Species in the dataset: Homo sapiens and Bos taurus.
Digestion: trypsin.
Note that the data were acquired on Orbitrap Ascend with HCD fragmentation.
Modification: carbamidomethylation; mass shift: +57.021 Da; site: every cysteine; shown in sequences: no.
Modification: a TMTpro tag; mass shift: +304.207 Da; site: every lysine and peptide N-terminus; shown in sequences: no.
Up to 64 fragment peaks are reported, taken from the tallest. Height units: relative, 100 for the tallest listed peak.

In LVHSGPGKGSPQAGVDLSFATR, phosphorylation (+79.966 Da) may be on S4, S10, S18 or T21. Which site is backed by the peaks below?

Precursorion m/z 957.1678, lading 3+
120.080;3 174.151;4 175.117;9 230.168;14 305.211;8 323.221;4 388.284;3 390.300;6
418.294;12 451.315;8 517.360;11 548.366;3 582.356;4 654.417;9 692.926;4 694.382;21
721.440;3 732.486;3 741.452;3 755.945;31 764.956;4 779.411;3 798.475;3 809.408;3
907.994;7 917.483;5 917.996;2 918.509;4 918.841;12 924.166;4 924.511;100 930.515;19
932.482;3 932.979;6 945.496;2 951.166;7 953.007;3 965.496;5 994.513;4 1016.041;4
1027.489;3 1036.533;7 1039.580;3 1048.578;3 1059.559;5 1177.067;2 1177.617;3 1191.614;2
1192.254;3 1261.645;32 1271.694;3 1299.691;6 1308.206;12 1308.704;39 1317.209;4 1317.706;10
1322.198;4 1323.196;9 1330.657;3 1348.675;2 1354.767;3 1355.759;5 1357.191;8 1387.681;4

b8^2 at 692.926, b4 at 741.452 and b5 at 798.475 can be explained by S10 but not by S4. What is seen for y6 at 694.382, b12^2 at 917.483 and y12 at 1261.645 fits S10 and does not fit S18. S10 fits y6 at 694.382, b12^2 at 917.483 and y12 at 1261.645; the alternative, T21, fails to. The modification is located at S10, i.e. LVHSGPGKGS[Phospho]PQAGVDLSFATR.

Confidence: confident
Assigned peaks: precursor-98^3 at 924.511, y12 at 1261.645, b10-98^2 at 755.945, y6 at 694.382, b1 at 418.294, b2 at 517.360, b3 at 654.417, y1 at 175.117, intact tag at 305.211, precursor-18^3 at 951.166, y10 at 1036.533, a1 at 390.300, y19-98^2 at 1059.559, b12^2 at 917.483, y9 at 965.496, b8^2 at 692.926, y14-98 at 1387.681, y18-98^2 at 1016.041, y7 at 809.408, b16-98^2 at 1039.580, b5 at 798.475, b4 at 741.452, b9^2 at 721.440, y21-98^2 at 1177.617, immonium F at 120.080, y13-98 at 1330.657, b13^2 at 953.007, y20^2 at 1177.067